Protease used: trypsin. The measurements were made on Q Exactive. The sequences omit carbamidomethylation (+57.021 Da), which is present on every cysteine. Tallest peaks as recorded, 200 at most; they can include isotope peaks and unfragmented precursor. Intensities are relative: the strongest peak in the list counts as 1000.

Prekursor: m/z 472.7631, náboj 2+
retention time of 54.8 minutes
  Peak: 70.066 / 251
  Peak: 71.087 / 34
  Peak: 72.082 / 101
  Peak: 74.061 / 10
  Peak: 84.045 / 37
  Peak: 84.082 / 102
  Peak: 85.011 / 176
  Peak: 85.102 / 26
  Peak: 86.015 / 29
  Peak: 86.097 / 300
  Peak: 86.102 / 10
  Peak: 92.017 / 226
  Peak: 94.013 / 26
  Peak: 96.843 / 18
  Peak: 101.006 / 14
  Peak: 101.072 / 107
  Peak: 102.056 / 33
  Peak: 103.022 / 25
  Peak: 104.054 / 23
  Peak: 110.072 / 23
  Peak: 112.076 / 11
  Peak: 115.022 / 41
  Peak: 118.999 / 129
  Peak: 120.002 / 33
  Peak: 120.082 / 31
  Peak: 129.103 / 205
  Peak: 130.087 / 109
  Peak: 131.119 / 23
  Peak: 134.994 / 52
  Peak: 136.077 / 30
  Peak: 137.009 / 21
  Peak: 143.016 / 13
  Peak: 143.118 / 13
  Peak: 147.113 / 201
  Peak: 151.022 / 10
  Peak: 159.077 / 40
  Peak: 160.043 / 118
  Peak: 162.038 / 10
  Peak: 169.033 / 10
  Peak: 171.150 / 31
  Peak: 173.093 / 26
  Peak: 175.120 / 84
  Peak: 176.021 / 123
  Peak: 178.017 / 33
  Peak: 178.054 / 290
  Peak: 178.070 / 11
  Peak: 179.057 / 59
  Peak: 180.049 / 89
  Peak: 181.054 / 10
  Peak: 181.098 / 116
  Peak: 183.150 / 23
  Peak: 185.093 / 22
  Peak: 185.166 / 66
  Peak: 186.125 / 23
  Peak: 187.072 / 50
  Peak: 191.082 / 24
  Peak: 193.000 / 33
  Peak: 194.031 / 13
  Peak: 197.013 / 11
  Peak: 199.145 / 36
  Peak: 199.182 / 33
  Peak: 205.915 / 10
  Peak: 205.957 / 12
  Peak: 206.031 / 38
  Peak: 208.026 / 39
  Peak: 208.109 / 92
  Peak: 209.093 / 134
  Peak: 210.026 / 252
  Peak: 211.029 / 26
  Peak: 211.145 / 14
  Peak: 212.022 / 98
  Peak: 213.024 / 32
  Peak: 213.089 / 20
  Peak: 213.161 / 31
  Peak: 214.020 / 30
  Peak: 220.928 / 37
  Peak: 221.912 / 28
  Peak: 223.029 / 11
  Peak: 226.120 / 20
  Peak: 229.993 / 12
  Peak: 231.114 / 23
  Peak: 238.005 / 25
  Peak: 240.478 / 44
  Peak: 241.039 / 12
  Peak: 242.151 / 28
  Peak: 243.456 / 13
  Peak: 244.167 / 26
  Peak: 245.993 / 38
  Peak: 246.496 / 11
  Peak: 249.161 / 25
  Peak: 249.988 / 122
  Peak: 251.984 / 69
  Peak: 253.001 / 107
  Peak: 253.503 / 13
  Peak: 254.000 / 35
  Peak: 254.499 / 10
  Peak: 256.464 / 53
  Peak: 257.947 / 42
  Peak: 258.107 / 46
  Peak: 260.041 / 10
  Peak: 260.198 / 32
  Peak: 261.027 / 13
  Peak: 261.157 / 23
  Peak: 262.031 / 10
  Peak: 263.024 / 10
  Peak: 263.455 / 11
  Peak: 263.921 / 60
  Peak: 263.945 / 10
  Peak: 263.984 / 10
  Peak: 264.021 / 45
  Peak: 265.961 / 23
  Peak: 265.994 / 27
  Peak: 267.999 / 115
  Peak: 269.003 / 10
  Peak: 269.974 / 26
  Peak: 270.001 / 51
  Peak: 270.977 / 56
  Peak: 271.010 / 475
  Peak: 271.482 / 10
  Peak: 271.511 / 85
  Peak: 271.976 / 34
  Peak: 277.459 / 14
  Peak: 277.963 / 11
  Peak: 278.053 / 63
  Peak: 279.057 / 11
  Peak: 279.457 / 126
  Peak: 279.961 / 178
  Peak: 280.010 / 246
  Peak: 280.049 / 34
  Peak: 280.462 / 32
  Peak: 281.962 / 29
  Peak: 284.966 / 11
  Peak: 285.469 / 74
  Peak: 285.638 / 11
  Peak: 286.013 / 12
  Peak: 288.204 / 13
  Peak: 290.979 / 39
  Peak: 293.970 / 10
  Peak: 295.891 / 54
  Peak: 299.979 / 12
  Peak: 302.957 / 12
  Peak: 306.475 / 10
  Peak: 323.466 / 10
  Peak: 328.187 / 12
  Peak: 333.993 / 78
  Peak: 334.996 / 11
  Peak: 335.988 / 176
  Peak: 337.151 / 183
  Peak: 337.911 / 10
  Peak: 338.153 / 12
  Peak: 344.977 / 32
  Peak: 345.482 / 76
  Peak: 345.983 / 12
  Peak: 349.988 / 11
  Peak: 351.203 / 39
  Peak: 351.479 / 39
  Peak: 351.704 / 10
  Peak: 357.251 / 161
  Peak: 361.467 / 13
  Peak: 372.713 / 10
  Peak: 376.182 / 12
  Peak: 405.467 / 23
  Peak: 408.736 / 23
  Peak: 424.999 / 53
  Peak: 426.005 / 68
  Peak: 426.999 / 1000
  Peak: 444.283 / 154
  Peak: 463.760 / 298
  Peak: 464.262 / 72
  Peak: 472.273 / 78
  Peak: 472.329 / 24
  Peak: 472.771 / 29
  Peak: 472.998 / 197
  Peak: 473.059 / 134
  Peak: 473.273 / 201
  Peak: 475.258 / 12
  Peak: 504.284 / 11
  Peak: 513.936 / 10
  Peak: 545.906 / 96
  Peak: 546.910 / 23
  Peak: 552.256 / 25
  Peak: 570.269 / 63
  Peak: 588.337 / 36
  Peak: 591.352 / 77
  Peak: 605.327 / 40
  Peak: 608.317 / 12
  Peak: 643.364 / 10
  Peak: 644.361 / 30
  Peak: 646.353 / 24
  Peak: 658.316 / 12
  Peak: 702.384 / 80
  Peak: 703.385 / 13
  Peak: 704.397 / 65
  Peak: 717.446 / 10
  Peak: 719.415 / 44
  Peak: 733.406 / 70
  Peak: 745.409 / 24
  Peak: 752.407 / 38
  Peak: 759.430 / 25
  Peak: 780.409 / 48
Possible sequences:
- QPQFSPLK: near certain
Formula: C44H69N11O12
Monoisotopic mass: 943.5127 Da
Neutral mass: 943.512 Da
Fragment matches:
imm(P)	70.07
imm(Q-NH3)	84.05
imm(K-NH3)	84.08
imm(L/I)	86.10
a1	101.07
imm(F)	120.08
y1-H2O	129.10
y1-NH3	130.09
y1	147.11
b2-H2O	208.11
b2-NH3	209.09
b2	226.12
y2	260.20
b3-NH3	337.15
b3-NH3 isotope	338.15
y6-H2O++	351.20
y6-H2O++ isotope	351.70
y3	357.25
y7++	408.74
y4	444.28
precursor-H2O++	463.76
precursor-H2O++ isotope	464.26
b5-H2O	570.27
y5	591.35
y6-NH3	702.38
y6-NH3 isotope	703.39
y6	719.42
b7-H2O	780.41